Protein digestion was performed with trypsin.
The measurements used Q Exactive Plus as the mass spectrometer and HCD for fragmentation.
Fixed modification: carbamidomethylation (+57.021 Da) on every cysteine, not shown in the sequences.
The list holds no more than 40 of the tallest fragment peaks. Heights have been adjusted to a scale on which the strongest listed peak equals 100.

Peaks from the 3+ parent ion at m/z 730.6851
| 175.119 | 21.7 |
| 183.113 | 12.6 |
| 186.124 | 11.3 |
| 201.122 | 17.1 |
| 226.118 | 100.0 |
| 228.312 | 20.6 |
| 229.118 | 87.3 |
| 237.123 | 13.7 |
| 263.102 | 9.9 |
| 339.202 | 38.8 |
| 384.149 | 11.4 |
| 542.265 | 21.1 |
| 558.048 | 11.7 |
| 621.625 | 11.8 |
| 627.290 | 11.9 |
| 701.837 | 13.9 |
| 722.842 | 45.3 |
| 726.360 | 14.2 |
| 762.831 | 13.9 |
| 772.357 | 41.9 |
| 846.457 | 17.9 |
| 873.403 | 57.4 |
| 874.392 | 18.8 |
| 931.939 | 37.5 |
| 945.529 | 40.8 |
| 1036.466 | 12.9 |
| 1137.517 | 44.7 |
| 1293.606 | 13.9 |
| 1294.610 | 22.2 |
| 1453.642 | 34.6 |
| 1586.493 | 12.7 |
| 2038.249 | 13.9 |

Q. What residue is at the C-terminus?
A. R (arginine).

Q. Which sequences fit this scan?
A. IDVPQIACGVTYTTEETHR (confidence 99%)

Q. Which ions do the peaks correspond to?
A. 175.12 is y1+ | 542.27 is y4+ | 772.36 is y6+ | 873.40 is y7+ | 1036.47 is y8+ | 1137.52 is y9+ | 1293.61 is y11+ | 1453.64 is y12+ | 931.94 is y16++ | 621.63 is y16+++ | 229.12 is b2+ | 201.12 is a2+ | 226.12 is PQ internal | 339.20 is PQI internal | 627.29 is PQIACG internal